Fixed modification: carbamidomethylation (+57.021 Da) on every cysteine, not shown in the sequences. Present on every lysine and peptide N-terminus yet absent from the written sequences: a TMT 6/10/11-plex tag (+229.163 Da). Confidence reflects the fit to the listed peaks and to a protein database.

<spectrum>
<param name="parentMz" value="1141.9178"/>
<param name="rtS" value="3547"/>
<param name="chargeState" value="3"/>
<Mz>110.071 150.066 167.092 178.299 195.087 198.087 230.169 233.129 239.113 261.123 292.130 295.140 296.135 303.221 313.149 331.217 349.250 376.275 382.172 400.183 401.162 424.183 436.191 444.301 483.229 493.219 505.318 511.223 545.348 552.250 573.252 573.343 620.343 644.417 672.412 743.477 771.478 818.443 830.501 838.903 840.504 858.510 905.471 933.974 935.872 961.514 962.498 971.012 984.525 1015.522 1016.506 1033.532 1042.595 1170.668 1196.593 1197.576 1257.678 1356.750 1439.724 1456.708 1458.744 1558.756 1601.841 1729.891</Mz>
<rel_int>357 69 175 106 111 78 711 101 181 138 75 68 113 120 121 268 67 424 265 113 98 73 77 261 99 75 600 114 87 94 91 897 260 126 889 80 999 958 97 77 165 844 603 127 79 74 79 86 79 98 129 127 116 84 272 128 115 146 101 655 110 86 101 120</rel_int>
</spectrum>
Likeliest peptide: TLEVVSPSQSVTGSAGHTPYYQSPTDEK (0.99)
Theoretical neutral mass: 3422.7247 Da
Explained intensity: 84%
Cleavages seen: 19 of 27
Order not shown by the fragments: P7-S8, Q9-S10, T12-S14, A15-G16, H17-T18, P19-Y20, P24-T25
Peak identities: 771.478: b5, 818.443: y5, 573.343: b3, 672.412: b4, 858.510: b6, 230.169: tag ion, 1456.708: y10, 905.471: y6, 505.318: y2, 376.275: y1, 110.071: imm(H), 1196.593: y8, 331.217: b1, 444.301: b2, 620.343: y3, 239.113: internal-HT, 167.092: internal-GH-CO, 840.504: b6-H2O, 1356.750: b11, 261.123: internal-PY, 1016.506: y7-NH3, 1033.532: y7, 644.417: a4, 313.149: internal-PSQ, 303.221: a1, 1729.891: b16, 1042.595: b8, 1257.678: b10, 296.135: internal-GHT, 400.183: internal-SPSQ, 195.087: internal-GH, 1601.841: b14, 233.129: internal-PY-CO, 401.162: internal-SPTD, 1015.522: y7-H2O, 545.348: a3, 838.903: y12-H2O²⁺, 292.130: internal-YQ, 424.183: internal-PYY, 295.140: internal-PSQ-H2O

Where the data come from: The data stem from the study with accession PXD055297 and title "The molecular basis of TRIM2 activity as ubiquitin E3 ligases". Organisms in this study: Homo sapiens and Mus musculus. Recorded for this sample: method: TMT isobaric labelling, high pH reversed-phase fractionation, nanoLC-MS/MS DDA; fraction: fraction 11. The sample was digested using trypsin. How were the ions fragmented? By HCD.